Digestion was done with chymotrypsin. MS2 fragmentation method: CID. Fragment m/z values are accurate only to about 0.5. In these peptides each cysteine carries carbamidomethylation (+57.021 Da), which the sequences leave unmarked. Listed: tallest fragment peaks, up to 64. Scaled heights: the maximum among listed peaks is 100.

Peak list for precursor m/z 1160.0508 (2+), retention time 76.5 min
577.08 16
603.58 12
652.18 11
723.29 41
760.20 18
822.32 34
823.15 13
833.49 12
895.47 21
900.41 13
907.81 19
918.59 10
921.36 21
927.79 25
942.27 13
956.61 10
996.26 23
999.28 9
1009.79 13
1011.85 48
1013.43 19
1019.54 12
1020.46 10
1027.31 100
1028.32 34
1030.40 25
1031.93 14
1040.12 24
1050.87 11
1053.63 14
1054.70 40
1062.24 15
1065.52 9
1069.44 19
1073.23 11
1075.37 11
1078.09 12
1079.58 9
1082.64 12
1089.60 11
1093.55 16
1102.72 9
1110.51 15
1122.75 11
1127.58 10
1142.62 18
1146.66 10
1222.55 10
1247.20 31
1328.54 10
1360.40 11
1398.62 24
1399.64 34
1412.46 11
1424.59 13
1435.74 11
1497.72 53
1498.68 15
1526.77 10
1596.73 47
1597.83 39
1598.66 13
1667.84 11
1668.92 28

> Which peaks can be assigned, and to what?
652.18 is y6, 723.29 is y7, 822.32 is y8, 823.15 is y8 13C, 895.47 is b9, 921.36 is y9, 1020.46 is y10, 1079.58 is b11-H2O, 1110.51 is y22^2, 1222.55 is y12, 1398.62 is b14, 1424.59 is y14, 1497.72 is b15, 1498.68 is b15 13C, 1596.73 is b16, 1597.83 is b16 13C, 1667.84 is b17

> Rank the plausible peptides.
#1 VVTAAHCGVTTSDVVVAGEFDQG [99%]

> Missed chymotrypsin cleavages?
1 skipped, after F20.

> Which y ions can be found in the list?
y6, y7, y8, y9, y10, y12, y14 and y22.

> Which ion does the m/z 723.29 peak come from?
The ion y7 gives the peak at m/z 723.29; it corresponds to the last 7 residues (AGEFDQG), charge 1+.